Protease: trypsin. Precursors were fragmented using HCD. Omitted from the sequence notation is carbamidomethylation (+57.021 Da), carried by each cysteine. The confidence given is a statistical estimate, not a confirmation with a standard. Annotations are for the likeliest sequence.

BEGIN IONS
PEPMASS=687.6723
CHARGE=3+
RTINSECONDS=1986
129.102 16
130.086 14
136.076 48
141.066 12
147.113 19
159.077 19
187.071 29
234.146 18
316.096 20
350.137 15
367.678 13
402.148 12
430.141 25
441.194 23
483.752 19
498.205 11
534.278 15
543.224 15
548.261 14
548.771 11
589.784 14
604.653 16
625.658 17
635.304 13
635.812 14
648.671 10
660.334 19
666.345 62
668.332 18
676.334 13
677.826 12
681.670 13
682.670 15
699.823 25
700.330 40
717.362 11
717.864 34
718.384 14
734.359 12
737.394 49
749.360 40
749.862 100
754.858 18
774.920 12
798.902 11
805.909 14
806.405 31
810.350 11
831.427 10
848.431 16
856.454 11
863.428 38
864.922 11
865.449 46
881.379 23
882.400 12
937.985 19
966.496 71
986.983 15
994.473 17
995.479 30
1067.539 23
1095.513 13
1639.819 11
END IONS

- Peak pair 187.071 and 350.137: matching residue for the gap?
  Measured gap 163.066 versus residue mass 163.063: a match to tyrosine (Y).

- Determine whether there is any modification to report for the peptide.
  Yes, the peptide bears oxidation on M7.

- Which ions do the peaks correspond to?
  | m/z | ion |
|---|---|
| 147.113 | y1 +K |
| 234.146 | y2 +S |
| 666.345 | y5 +ERF |
| 737.394 | y6 +A |
| 865.449 | y7 +Q |
| 966.496 | y8 +T |
| 483.752 | y8++ |
| 1067.539 | y9 +T |
| 534.278 | y9++ |
| 856.454 | y14++ |
| 937.985 | y15++ +Y |
| 995.479 | y16++ +D |
| 187.071 | b2 +AD |
| 350.137 | b3 +Y |
| 734.359 | b6 +VRE |
| 367.678 | b6++ |
| 881.379 | b7 +M[Oxidation] |
| 441.194 | b7++ |
| 994.473 | b8 +L |
| 1095.513 | b9 +T |
| 548.261 | b9++ |
| 129.102 | y1-H2O |
| 130.086 | y1-NH3 |
| 848.431 | y7-NH3 |
| 986.983 | y16-NH3++ |
| 589.784 | b10-H2O++ |
| 159.077 | a2 |
| 681.670 | precursor-H2O+++ |
| 136.076 | imm(Y) |

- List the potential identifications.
  ADYVREM[Oxidation]LTTQAERFSK (0.99)

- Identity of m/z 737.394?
  Identity of m/z 737.394: y6 - the last 6 residues (AERFSK), charge 1+.

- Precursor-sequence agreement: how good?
  The calculated m/z comes out at 687.6738, for an error of -2.2 ppm.

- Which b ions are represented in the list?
  b2, b3, b6, b7, b8 and b9.

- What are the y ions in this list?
  y1, y2, y5, y6, y7, y8, y9, y14, y15 and y16.